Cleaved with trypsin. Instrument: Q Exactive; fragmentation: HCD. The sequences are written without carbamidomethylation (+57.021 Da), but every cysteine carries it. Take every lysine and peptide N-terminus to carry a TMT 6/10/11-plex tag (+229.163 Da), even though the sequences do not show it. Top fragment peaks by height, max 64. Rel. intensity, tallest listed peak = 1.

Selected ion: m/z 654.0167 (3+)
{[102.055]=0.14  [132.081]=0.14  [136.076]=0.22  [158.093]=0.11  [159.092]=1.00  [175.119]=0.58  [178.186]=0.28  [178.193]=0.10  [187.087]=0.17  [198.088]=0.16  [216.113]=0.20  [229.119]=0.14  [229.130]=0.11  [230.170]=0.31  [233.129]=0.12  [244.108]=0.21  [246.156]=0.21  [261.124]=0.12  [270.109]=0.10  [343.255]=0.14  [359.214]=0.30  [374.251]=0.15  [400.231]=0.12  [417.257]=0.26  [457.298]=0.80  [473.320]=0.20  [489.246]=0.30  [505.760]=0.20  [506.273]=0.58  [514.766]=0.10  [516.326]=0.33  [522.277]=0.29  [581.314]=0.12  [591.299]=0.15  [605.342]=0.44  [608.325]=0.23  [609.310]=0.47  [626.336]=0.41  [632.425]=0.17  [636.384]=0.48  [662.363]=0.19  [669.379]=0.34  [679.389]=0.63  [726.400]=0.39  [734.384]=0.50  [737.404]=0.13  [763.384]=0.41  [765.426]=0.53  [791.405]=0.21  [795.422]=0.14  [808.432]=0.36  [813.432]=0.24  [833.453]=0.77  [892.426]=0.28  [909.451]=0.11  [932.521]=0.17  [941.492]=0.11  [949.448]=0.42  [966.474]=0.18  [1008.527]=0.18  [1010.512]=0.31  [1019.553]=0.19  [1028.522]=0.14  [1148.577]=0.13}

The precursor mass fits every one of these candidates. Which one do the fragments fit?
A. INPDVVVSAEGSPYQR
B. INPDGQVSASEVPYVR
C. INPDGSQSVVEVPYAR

C.

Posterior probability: 99%
Fragment matches:
| m/z | ion |
|---|---|
| 102.055 | imm(E) |
| 136.076 | imm(Y) |
| 158.093 | y1-17 |
| 175.119 | y1 |
| 229.119 | int(VE) |
| 229.130 | y2-17 |
| 230.170 | tag ion |
| 233.129 | int(PY-28) |
| 246.156 | y2 |
| 261.124 | int(PY) |
| 270.109 | int(PDG) |
| 343.255 | b1 |
| 457.298 | b2 |
| 489.246 | y4-17 |
| 506.273 | y4 |
| 605.342 | y5 |
| 609.310 | y11-17(2+) |
| 669.379 | b4 |
| 726.400 | b5 |
| 734.384 | y6 |
| 795.422 | b6-18 |
| 813.432 | b6 |
| 833.453 | y7 |
| 932.521 | y8 |
| 941.492 | b7 |
| 1010.512 | b8-18 |
| 1019.553 | y9 |
| 1028.522 | b8 |